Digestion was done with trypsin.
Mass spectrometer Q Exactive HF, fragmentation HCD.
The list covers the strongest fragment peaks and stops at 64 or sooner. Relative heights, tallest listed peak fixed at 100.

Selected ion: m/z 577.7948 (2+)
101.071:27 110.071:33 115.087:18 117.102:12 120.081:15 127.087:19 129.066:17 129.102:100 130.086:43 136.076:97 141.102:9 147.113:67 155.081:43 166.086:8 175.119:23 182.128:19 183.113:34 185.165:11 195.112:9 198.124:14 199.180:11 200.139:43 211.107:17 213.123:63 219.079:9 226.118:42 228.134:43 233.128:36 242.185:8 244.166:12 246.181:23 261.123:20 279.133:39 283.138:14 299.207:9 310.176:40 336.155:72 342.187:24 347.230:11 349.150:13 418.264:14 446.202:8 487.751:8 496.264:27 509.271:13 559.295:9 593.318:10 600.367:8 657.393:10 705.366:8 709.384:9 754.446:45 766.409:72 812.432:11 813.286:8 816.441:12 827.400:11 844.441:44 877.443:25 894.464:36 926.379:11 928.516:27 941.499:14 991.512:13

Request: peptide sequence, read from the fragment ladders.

The precursor at m/z 577.7948 with charge 2+ has a neutral mass of 1153.575 Da.

y ladder, read from the C-terminal end, beginning with water plus a proton (19.018):
y1 147.113: +128.095 = K
y2 246.181: +99.068 = V
y3 347.230: +101.049 = T
y4 418.264: +71.034 = A
y6 709.384: +291.120 = a mass that would fit Q + Y
y7 766.409: +57.025 = G
y8 894.464: +128.055 = Q
y9 991.512: +97.048 = P
From the final y ion to the whole peptide (MH+): 163.07 = Y

Take a proton (1.007) as the start and read the b series from the N-terminus:
b2 261.123: +260.116 = a mass that would fit L/I + M(+15.99), or P + Y
b4 446.202: +185.079 = a mass that would fit A + N, or G + Q

That gives YPQG(291.120 Da)ATVK; these steps do not settle the rest.

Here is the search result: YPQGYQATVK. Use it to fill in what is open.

291.120 = YQ (calculated 291.122)
Calculated mass 1153.577 Da; observed 1153.575 Da.

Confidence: secure, 99%
Peak assignments:
- y1, 147.113
- y2, 246.181
- y3, 347.230
- y4, 418.264
- y6, 709.384
- y7, 766.409
- y8, 894.464
- y9, 991.512
- y9++, 496.264
- b2, 261.123
- b4, 446.202
- y1-H2O, 129.102
- y1-NH3, 130.086
- y8-NH3, 877.443
- y9-NH3++, 487.751
- a2, 233.128
- int(PQG), 283.138
- int(QGY), 349.150
- Imm-Q, 101.071
- Imm-Y, 136.076